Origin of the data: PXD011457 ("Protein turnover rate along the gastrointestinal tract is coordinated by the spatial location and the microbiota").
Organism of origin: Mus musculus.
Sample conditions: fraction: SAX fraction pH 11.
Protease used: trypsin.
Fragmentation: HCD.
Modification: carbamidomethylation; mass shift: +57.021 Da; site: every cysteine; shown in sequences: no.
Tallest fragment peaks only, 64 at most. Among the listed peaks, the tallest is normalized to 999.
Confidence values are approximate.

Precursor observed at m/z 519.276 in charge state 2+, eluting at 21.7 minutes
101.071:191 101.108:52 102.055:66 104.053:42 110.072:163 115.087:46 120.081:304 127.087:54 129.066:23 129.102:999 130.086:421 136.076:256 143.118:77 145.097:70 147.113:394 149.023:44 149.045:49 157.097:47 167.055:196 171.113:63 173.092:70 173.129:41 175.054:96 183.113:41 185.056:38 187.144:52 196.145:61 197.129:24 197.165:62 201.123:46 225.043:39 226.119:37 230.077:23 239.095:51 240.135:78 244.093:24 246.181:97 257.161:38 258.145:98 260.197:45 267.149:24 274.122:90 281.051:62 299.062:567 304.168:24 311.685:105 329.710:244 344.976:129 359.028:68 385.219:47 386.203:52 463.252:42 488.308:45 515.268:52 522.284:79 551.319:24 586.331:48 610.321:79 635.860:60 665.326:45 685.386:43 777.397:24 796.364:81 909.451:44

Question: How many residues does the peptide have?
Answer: A total of 8 residues.

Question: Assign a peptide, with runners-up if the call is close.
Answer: KLMFDQQK, 99%

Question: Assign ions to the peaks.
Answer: 101.07 immonium Q; 101.11 a1+; 104.05 immonium M; 120.08 immonium F; 129.10 y1-H2O+; 130.09 y1-NH3+; 147.11 y1+; 257.16 y2-H2O+; 258.15 y2-NH3+; 385.22 y3-H2O+; 386.20 y3-NH3+; 665.33 y5+; 796.36 y6+; 909.45 y7+

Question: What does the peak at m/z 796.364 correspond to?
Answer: The ion at m/z 796.364 is y6+, corresponding to the last 6 residues (MFDQQK), charge 1+.